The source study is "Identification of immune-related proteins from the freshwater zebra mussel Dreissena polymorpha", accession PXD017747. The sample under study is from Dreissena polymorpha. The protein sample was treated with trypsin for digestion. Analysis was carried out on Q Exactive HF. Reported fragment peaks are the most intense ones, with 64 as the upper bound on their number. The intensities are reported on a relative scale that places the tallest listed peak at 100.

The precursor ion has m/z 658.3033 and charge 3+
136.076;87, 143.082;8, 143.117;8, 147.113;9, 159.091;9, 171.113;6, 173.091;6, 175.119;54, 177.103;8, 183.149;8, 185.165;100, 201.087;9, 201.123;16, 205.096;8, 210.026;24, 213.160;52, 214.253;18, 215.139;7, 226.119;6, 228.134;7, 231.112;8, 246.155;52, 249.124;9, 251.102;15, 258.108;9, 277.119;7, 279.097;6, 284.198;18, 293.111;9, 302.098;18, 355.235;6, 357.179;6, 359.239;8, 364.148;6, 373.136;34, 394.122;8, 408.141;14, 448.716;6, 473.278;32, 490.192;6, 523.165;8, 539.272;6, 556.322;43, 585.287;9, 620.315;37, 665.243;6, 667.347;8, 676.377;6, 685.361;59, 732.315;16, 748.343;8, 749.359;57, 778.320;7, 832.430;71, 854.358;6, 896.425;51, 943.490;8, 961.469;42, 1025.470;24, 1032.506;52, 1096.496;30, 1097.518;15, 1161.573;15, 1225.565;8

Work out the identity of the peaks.
136.076 imm(Y), 143.082 int AA, 143.117 int VA-CO, 171.113 int VA, 173.091 int EA-CO, 175.119 y1, 185.165 a2, 201.087 int EA, 213.160 b2, 228.134 int NL, 246.155 y2, 249.124 int EF-CO, 251.102 int DY-CO, 258.108 int AAD, 277.119 int EF, 279.097 int DY, 284.198 b3, 293.111 int YE, 302.098 int ADD, 355.235 b4, 359.239 y3, 364.148 int YEA, 373.136 int AADD, 394.122 int DDY, 408.141 int DYE, 448.716 y7^2+, 473.278 y4, 523.165 int DDYE, 556.322 y5-CH4SO, 585.287 b6, 620.315 y5, 685.361 y6-CH4SO, 748.343 b7, 749.359 y6, 832.430 y7-CH4SO, 896.425 y7, 961.469 y8-CH4SO, 1025.470 y8, 1032.506 y9-CH4SO, 1096.496 y9, 1225.565 y10

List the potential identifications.
IVAADDYEAEFEM(ox)NLAR
Confidence: firm, 99%

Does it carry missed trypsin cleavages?
No missed sites.

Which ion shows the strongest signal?
m/z 185.165 = a2; the first 2 residues (IV), charge 1+, minus CO.

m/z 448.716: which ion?
Ion: y7^2+. m/z: 448.716. Corresponds to the last 7 residues (FEMNLAR), charge 2+.

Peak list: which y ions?
y1, y2, y3, y4, y5, y6, y7, y8, y9 and y10.